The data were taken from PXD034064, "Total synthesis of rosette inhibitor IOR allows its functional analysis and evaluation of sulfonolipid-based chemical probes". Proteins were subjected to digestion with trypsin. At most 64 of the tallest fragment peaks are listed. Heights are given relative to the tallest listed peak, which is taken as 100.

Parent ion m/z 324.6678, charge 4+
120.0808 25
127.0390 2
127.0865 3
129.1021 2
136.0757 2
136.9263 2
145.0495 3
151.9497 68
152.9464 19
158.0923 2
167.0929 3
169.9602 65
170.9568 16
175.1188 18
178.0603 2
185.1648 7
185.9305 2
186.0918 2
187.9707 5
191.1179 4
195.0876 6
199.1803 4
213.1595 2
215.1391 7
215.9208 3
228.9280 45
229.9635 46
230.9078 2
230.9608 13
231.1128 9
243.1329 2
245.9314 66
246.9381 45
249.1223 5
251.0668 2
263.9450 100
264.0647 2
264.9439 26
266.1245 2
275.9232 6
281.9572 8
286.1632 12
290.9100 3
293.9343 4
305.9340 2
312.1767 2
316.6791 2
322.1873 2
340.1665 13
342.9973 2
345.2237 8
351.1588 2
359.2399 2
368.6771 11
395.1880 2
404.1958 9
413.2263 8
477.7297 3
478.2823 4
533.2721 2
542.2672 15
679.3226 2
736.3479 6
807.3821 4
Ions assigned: y1 +R (175.1188); y2 +H (312.1767); y3 +T (413.2263); y4 +E (542.2672); y5 +H (679.3226); y5^2+ (340.1665); y6 +G (736.3479); y6^2+ (368.6771); y7 +A (807.3821); y7^2+ (404.1958); y8^2+ +F (477.7297); b2 +VL (213.1595); y1-17 (158.0923); y7-18^2+ (395.1880); a2 (185.1648); immonium F (120.0808)
ID: VLEFAGHETHR
Conf.: almost certain, 99%
Molecular formula: C57H86N18O17 | Precursor mass error: +0.2 ppm | Intensity explained: 16% | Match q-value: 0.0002 | Taxon: Salpingoeca rosetta | Observed mass: 1294.642 Da